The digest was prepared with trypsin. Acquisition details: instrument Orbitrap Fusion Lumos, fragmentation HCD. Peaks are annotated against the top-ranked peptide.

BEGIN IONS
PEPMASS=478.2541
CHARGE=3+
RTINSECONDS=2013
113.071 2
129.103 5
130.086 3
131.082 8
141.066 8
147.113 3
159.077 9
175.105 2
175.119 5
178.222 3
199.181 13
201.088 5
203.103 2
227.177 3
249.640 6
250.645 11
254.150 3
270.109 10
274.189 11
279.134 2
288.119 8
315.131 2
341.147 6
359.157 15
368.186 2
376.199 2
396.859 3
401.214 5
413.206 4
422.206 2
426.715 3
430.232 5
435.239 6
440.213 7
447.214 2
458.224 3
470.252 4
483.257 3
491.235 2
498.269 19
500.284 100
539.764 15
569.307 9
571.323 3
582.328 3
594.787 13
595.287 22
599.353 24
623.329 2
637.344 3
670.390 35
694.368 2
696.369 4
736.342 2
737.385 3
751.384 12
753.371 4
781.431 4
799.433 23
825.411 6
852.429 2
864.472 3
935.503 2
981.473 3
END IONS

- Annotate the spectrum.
  175.119 = y1+ +R; 435.239 = y3+ +PY; 737.385 = y6+ +SSK; 852.429 = y7+ +D; 426.715 = y7++; 981.473 = y8+ +E; 491.235 = y8++; 539.764 = y9++ +P; 227.177 = b2+ +LI; 696.369 = b6+; 594.787 = y10-H2O++; 595.287 = y10-NH3++; 199.181 = a2+

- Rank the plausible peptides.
  LIQPEDSSKPYR, probability 0.99